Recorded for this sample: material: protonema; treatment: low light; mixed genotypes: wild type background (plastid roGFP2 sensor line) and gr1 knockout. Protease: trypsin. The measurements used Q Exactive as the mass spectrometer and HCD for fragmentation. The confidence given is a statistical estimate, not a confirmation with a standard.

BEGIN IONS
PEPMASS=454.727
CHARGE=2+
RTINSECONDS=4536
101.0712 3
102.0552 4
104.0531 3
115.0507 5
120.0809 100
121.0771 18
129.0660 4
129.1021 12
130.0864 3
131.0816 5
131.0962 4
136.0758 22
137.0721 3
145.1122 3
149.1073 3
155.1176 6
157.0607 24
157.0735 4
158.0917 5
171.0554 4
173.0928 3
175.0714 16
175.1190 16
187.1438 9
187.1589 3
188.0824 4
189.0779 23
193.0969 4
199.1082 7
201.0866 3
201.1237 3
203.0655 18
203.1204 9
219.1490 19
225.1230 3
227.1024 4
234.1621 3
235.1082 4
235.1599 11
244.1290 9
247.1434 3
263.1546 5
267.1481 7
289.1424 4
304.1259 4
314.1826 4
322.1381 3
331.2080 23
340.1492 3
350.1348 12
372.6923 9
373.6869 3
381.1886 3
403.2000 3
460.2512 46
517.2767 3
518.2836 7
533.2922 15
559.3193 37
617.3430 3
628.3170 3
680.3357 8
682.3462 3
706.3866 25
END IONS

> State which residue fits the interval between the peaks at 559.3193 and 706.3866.
Gap: 147.0673 | Match: phenylalanine (F) | Residue mass: 147.0684

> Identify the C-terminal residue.
R (arginine).

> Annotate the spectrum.
175.1190: y1 +R; 331.2080: y3 +GV; 460.2512: y4 +E; 559.3193: y5 +V; 706.3866: y6 +F; 203.0655: b2 +SD; 350.1348: b3 +F; 158.0917: y1-NH3; 314.1826: y3-NH3; 175.0714: a2; 322.1381: a3; 219.1490: internal-FV-CO; 247.1434: internal-FV; 102.0552: imm. E; 120.0809: imm. F

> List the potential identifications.
  SDFVEGVR	99%